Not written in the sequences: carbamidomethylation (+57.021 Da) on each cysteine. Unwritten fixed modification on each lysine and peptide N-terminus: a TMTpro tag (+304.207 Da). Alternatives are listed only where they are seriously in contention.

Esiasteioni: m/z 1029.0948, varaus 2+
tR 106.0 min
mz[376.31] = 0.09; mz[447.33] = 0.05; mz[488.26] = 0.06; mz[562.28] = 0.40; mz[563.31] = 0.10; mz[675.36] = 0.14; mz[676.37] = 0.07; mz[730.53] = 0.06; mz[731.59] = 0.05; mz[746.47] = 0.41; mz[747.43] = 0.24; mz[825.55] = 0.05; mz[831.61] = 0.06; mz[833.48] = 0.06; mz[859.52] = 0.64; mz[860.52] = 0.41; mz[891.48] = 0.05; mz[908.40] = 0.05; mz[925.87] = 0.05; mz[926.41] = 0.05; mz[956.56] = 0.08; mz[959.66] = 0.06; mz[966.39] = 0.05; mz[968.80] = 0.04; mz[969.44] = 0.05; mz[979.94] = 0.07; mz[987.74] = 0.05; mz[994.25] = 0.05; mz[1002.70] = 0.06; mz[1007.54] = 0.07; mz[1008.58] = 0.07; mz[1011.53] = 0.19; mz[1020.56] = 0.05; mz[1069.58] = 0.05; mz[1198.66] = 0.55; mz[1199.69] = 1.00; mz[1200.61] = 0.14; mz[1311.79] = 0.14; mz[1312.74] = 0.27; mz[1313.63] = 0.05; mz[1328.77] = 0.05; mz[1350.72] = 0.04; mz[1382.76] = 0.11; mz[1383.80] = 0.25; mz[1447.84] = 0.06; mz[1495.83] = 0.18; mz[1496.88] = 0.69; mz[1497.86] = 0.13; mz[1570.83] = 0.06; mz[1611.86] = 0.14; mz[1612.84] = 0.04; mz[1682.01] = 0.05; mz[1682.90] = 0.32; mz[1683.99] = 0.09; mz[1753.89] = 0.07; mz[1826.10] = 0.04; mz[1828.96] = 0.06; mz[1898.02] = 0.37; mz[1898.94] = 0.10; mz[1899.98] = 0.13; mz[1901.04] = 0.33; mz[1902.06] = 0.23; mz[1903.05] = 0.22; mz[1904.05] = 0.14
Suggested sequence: AADLALPIEELELTVR 99%
Modifications: only the fixed ones
Elemental formula: C86[13C]7H158N20[15N]2O29
Share of listed intensity explained: 39%
Protein match: DNA-directed RNA polymerase subunit alpha (rpoA, A0A291QDG2)
Taxon: Streptomyces formicae
Neutral mass: 2056.175 Da
Cleavage: one end was not made by the enzyme
Labelled peaks: 376.31 -> b1+ | 447.33 -> b2+ | 488.26 -> y4+ | 562.28 -> b3+ | 563.31 -> b3+ 13C | 675.36 -> b4+ | 676.37 -> b4+ 13C | 730.53 -> y6+ | 746.47 -> b5+ | 747.43 -> b5+ 13C | 831.61 -> a6+ | 859.52 -> b6+ or y7+ | 956.56 -> b7+ | 1069.58 -> b8+ | 1198.66 -> y10+ | 1311.79 -> y11+ | 1382.76 -> y12+ | 1495.83 -> y13+ | 1682.01 -> y15+ | 1682.90 -> b13+ | 1683.99 -> b13+ 13C

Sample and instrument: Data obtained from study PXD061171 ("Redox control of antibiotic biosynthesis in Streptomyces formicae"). Species: Streptomyces formicae. Sample details: material: whole-cell biomass; medium: SFM agar; time: 5 days growth. Digestion of the proteins employed trypsin. Spectra from Orbitrap Eclipse, fragmentation method CID. Fragment tolerance: 0.5 m/z.